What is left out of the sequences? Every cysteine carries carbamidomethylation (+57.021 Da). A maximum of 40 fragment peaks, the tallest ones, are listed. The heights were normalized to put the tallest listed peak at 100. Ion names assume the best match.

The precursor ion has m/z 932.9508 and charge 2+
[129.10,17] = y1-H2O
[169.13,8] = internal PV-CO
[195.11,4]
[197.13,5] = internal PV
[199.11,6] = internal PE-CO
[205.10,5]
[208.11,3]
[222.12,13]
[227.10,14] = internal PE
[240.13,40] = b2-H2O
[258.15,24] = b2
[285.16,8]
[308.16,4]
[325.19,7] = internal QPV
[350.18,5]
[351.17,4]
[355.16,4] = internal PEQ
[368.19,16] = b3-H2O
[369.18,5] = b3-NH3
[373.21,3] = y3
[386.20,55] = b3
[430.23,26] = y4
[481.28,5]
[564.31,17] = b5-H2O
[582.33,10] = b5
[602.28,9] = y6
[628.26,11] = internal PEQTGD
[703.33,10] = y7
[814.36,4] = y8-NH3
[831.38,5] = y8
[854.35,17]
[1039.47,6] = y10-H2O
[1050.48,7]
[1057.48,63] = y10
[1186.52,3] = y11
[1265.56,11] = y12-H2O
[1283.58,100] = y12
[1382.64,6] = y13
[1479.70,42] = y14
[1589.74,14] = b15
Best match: EKQPVPEPEQTGDGPEK [99%]
Mods: none; Molecular formula: C79H125N21O31; Theoretical neutral mass: 1863.8850 Da; Precursor error: +1.1 ppm; Explained intensity: 88%; Bonds covered: 12 of 16; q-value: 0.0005; Stretches of unproven order: E1-K2, P8-E9, G12-D13, E16-K17

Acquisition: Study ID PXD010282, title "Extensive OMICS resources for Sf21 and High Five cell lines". The study covers Spodoptera frugiperda and Trichoplusia ni. Sample conditions: strain: Sf21; material: cells; extract: tryptic peptides, high pH reversed-phase prefractionated; method: MaxQuant Andromeda peak list, HCD FTMS. Digested with trypsin. These are deconvoluted peaks, so an ion of higher charge, the precursor included, can appear at its 1+ m/z.